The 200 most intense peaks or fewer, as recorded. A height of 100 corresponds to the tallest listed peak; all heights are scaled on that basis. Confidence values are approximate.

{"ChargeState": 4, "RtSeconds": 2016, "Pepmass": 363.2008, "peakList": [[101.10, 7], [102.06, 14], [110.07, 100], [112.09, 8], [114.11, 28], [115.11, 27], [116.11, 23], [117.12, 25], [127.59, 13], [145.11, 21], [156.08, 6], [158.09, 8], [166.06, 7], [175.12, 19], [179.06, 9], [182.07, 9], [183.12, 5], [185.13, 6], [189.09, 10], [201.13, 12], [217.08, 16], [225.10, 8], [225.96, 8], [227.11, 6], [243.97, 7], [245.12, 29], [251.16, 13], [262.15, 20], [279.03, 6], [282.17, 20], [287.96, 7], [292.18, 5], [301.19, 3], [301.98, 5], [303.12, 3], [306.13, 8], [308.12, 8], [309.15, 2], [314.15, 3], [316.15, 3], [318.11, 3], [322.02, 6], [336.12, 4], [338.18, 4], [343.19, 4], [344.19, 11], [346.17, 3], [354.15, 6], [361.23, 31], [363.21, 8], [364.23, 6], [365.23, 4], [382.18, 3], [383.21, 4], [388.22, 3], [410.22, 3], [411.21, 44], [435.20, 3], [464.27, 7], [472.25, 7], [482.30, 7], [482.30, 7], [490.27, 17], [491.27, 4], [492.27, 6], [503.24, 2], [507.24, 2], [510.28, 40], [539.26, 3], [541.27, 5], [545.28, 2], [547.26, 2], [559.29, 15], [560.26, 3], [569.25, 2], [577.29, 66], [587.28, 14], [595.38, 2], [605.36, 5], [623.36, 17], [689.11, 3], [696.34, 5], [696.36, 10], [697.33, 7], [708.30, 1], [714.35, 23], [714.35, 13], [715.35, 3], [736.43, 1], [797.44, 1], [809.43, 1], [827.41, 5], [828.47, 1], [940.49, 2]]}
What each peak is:
| m/z | ion |
|---|---|
| 110.07 | H immonium |
| 577.29 | y5 |
| 411.21 | b2 |
| 510.28 | b3 |
| 361.23 | y3 |
| 245.12 | y2-NH3 |
| 114.11 | reporter |
| 115.11 | reporter |
| 117.12 | reporter |
| 116.11 | reporter |
| 145.11 | tag ion |
| 262.15 | y2 |
| 282.17 | b1 |
| 175.12 | y1 |
| 490.27 | y4 |
| 623.36 | b4 |
| 217.08 | int SE |
| 559.29 | y5-H2O |
| 102.06 | E immonium |
| 714.35 | y6 |
| 344.19 | y3-NH3 |
| 189.09 | int SE-CO |
| 158.09 | y1-NH3 |
| 472.25 | y4-H2O |
| 697.33 | y6-NH3 |
| 492.27 | b3-H2O |
| 605.36 | b4-H2O |
| 696.34 | y6-H2O |
| 383.21 | a2 |
| 560.26 | y5-NH3 |
| 715.35 | y6 13C |
| 809.43 | y7-H2O |
Best candidate: [iTRAQ4plex]-HEVIIHSEVSR (prob. 0.99)
Precursor mass error: -8.0 ppm; Share of listed intensity explained: 66%; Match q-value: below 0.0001; Residues whose order the peaks leave open: none

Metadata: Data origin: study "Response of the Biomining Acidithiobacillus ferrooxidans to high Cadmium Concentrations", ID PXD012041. In terms of species, the sample is from Acidithiobacillus ferrooxidans ATCC 53993. Recorded for this sample: strain: ATCC 53993; material: cells; itraq mix: control (114), adapted to 100 mM CdSO4 (115), 60 min shock in 75 mM CdSO4 (116). The digest was prepared with trypsin. The mass spectrometer was TripleTOF 5600.